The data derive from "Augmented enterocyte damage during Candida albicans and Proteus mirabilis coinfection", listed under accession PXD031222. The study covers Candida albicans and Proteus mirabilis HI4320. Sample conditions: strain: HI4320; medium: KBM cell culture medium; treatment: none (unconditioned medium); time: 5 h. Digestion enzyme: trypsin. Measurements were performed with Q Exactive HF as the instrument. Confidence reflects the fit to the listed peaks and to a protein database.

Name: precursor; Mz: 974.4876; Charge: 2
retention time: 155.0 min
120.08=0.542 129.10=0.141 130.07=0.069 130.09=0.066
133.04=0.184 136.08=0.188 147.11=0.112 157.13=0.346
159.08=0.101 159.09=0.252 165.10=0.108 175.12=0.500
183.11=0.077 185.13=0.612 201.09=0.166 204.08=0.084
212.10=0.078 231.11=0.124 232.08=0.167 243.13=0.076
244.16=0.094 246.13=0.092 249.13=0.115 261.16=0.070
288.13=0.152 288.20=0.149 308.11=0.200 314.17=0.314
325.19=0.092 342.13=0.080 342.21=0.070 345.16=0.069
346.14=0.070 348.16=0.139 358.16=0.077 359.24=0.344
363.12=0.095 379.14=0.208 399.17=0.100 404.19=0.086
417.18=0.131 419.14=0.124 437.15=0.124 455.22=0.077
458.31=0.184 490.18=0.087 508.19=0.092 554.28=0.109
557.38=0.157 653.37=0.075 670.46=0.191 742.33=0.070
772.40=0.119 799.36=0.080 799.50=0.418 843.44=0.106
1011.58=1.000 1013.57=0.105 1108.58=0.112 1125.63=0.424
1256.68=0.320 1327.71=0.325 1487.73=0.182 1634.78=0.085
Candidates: {"IAEFC[Carbamidomethyl]AMNPDEIVVAIR": 0.99}
Calculated mass: 1946.9594 Da | Error: +0.6 ppm | Matched intensity: 73% | From protein: Dipeptidase E (pepE, B4EWD8) | Organism: Proteus mirabilis | Precursor neutral mass: 1946.961 Da | Stretches of unproven order: I1-A2, P9-D10
Annotated peaks:
  120.08 imm. F
  133.04 imm. C(cam)
  157.13 a2
  175.12 y1
  185.13 b2
  201.09 int(AE)
  204.08 int(C[Carbamidomethyl]A-CO)
  212.10 int(NP)
  232.08 int(C[Carbamidomethyl]A)
  243.13 int(EI)
  288.20 y2
  308.11 int(FC[Carbamidomethyl])
  314.17 b3
  342.13 int(PDE)
  342.21 y3-NH3
  348.16 int(AEF)
  358.16 int(DEI)
  359.24 y3
  363.12 int(C[Carbamidomethyl]AM)
  379.14 int(FC[Carbamidomethyl]A)
  419.14 int(EFC[Carbamidomethyl]-H2O)
  437.15 int(EFC[Carbamidomethyl])
  455.22 int(PDEI)
  458.31 y4
  508.19 int(AEFC[Carbamidomethyl])
  554.28 int(PDEIV)
  557.38 y5
  670.46 y6
  799.50 y7
  1011.58 y9
  1125.63 y10
  1256.68 y11
  1327.71 y12
  1487.73 y13
  1634.78 y14